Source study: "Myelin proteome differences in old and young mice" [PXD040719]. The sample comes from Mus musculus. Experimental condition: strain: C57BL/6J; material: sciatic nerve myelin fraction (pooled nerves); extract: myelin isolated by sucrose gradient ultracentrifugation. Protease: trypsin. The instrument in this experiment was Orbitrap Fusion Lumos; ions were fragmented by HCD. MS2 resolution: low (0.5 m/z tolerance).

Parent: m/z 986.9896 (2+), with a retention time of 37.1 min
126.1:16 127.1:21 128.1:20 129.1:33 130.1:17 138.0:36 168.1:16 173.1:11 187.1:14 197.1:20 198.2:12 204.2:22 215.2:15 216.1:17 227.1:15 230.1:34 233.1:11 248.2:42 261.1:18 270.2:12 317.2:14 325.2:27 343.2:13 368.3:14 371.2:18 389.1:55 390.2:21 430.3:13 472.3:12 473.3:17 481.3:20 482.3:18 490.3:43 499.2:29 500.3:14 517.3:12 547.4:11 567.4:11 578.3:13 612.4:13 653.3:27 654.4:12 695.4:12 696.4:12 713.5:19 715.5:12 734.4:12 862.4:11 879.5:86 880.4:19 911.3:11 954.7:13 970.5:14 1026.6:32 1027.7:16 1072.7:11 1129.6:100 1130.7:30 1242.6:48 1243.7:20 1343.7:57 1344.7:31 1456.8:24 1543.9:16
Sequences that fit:
#1 ITQSSLTICFPEYTGANK: high
Calculated monoisotopic mass: 1971.9612 Da
Mass error: +1.8 ppm
Cleavages seen: 13 of 17
Species: Mus musculus
Explained peaks:
y1-H2O+: 129.1
a2+: 187.1
b2-H2O+: 197.1
b2+: 215.2
y2+: 261.1
b3-H2O+: 325.2
b3+: 343.2
y4-H2O+: 371.2
y4+: 389.1
b4+: 430.3
y5-H2O+: 472.3
y5-NH3+: 473.3
y5+: 490.3
b5-H2O+: 499.2
b5+: 517.3
b6-H2O+: 612.4
y6+: 653.3
y6+ 13C: 654.4
b7-H2O+: 713.5
y8-NH3+: 862.4
y8+: 879.5
y8+ 13C: 880.4
y9+: 1026.6
y9+ 13C: 1027.7
y10+: 1129.6
y10+ 13C: 1130.7
y11+: 1242.6
y11+ 13C: 1243.7
y12+: 1343.7
y12+ 13C: 1344.7
y13+: 1456.8
y14+: 1543.9